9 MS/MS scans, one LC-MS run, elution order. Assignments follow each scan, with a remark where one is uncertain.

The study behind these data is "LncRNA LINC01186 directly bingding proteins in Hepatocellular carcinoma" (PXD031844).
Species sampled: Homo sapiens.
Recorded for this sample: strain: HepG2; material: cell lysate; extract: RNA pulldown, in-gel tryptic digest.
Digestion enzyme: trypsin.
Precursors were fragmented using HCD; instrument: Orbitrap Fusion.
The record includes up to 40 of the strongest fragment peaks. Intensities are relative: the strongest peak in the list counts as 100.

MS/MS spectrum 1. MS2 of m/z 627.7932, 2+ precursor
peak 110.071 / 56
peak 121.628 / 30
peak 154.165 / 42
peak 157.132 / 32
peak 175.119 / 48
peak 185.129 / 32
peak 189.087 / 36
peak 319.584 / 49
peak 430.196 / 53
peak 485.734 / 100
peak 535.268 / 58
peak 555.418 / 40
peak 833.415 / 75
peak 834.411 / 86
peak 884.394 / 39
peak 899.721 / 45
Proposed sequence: no reliable match

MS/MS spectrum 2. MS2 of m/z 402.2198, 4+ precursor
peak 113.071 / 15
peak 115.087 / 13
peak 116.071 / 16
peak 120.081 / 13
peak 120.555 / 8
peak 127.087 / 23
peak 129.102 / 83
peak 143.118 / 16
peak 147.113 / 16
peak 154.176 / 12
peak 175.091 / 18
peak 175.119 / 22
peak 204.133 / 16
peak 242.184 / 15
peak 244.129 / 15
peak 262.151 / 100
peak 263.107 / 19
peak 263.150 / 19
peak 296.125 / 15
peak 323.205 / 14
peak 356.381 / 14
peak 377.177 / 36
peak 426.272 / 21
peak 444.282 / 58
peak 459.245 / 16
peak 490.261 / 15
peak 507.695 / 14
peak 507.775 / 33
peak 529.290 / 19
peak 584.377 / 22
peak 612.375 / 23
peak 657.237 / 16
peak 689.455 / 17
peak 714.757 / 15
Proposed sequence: no reliable match

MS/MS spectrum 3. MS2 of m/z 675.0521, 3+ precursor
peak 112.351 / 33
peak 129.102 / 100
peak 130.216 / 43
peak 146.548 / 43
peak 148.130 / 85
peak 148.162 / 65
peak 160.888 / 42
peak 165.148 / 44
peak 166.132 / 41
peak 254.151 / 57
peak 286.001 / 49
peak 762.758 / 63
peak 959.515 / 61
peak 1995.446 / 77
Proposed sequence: no reliable match

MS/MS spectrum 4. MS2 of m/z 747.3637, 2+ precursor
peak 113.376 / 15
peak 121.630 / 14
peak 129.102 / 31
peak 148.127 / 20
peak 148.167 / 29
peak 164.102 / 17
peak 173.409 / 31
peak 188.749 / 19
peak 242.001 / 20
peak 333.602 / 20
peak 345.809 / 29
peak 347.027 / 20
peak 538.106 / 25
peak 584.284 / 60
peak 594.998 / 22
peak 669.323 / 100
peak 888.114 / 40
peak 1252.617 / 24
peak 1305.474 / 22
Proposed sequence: no reliable match

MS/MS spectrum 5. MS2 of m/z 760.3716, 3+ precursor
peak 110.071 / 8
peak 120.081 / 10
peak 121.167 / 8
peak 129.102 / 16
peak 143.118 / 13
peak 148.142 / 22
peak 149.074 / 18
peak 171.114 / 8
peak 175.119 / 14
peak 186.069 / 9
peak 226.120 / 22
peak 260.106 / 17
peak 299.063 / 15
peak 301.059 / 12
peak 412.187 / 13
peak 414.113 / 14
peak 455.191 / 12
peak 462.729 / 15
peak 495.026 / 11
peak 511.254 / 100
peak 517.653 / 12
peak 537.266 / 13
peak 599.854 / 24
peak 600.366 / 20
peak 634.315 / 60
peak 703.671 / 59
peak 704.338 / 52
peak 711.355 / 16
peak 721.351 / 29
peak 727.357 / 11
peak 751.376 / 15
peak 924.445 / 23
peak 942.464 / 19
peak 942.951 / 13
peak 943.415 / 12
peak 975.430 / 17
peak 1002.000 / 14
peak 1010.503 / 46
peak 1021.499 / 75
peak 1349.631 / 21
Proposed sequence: VAPQNDSFGTQLPPMHQQQR
Assignment confidence: 0.30
Other candidates: MQNDSILKSELGNQSPSTSSR - 0.30
More than one sequence is compatible with the scan.
Peak assignments under the best match:
m/z 511.254: y8++
m/z 1021.499: y8+
m/z 703.671: y18+++
m/z 924.445: y7+
m/z 462.729: y7++
m/z 175.119: y1+
m/z 143.118: a2+
m/z 455.191: internal PQND
m/z 120.081: imm(F)
m/z 171.114: b2+
m/z 110.071: imm(H)

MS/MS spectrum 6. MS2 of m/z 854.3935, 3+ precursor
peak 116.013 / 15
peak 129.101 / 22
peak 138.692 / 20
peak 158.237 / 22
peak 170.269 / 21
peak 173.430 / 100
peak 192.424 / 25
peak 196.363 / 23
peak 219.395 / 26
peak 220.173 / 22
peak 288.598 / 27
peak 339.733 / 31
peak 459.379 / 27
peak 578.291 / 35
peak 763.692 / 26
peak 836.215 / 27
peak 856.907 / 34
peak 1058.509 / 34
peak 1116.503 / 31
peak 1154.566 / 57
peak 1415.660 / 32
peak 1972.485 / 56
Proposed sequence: unknown

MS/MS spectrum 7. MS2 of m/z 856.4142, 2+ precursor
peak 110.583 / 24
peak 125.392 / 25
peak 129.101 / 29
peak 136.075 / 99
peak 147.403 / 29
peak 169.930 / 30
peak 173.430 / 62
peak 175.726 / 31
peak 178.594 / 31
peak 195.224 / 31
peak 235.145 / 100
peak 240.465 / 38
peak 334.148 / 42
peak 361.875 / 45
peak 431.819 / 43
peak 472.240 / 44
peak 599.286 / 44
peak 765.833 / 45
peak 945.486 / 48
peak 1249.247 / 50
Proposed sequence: unidentified

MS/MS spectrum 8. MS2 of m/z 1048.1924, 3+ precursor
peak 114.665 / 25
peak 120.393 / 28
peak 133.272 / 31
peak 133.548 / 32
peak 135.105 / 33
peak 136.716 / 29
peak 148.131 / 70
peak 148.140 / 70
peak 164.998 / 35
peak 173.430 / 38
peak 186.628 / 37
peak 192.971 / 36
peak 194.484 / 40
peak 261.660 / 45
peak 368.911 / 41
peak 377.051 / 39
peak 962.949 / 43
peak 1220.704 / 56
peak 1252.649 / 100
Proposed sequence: none found

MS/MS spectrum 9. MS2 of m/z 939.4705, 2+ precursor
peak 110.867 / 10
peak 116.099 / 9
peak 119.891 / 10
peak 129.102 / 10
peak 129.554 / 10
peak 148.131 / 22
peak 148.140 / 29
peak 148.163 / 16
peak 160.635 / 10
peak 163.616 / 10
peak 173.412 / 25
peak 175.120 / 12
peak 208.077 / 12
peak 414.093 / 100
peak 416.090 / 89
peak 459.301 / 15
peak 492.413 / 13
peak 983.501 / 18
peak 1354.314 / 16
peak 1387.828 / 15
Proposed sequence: unknown